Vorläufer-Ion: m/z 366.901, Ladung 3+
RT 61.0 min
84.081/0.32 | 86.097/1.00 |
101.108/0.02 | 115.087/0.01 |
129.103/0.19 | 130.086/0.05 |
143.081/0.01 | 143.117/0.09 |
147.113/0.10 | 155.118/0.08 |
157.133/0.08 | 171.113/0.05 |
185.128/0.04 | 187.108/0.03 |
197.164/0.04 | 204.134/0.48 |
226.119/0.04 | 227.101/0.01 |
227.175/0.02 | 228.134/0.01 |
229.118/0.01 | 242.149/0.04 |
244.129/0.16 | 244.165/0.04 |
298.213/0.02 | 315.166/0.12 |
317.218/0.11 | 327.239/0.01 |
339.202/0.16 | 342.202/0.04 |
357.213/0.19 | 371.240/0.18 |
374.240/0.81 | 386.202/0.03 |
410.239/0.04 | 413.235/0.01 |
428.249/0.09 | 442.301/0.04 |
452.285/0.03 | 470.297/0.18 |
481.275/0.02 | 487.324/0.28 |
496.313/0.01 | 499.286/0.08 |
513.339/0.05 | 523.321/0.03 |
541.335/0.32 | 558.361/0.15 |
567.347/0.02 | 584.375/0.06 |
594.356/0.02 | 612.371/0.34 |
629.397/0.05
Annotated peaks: y1 (147.113), y2 (204.134), y3 (317.218), y4 (374.240), y5 (487.324), y5^2 (244.165), y6 (558.361), y7 (629.397), b2 (244.129), b3 (357.213), b4 (470.297), b5 (541.335), b6 (612.371), y1-H2O (129.103), y1-NH3 (130.086), y2-NH3 (187.108), b2-H2O (226.119), b2-NH3 (227.101), b3-H2O (339.202), b4-H2O (452.285), b5-H2O (523.321), b6-H2O (594.356), a1 (101.108), a4 (442.301), a5 (513.339), a6 (584.375), int(AA-CO) (115.087), int(AA) (143.081), int(LG-CO) (143.117), int(LA-CO) (157.133), int(LG) (171.113), int(LA) (185.128), int(IL) (227.175), int(GLG) (228.134), int(DI) (229.118), int(ALG) (242.149), int(ILA) (298.213), int(DIL) (342.202), immonium K-NH3 (84.081), immonium L/I (86.097)
Putative peptide: KDILAALGLGK (99%)
Molecular formula: C50H91N13O14 | Matched intensity: 89% | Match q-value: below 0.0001 | Taxon: Sordaria macrospora | Residues the ladder does not order: K1-D2

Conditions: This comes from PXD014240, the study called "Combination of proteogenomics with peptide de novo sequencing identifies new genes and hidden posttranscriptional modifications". The sample was sourced from Sordaria macrospora. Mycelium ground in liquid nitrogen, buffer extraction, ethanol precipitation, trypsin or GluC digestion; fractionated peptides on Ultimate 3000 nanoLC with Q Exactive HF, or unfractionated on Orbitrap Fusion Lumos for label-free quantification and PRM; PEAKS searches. Experimental condition: strain: R19027 (wild type); genotype: wild type; genome: PRJNA391581; material: mycelium; time: 7 days; medium: BMM liquid medium; method: trypsin digestion, pH 8. Digestion protease: trypsin.